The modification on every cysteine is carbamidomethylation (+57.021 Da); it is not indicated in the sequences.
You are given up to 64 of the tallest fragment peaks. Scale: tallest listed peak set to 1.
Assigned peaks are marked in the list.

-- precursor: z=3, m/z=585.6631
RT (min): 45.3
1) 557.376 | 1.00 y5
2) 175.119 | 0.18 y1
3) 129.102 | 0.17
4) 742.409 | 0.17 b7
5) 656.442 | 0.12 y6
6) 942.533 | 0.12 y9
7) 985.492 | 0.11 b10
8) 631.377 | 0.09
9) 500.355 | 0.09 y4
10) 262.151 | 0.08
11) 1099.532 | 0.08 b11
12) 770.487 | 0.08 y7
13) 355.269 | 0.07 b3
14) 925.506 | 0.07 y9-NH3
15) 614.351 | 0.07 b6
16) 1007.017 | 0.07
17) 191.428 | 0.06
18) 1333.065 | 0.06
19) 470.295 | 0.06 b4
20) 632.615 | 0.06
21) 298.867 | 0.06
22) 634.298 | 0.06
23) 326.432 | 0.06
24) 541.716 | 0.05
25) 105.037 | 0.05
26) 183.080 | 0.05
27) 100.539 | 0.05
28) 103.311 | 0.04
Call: KLLDSGQAGDNVGLLVR
Conf.: 0.99
Modified residues: none
Calculated mass: 1753.9686 Da
Precursor error: -0.7 ppm
Bond coverage: 10 of 16
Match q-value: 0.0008
Stretches of unproven order: K1-L3, S5-G6, G9-D10, L14-V16

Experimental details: Proteins were cut into peptides with trypsin. Fragmentation was carried out by HCD, with Q Exactive as the instrument.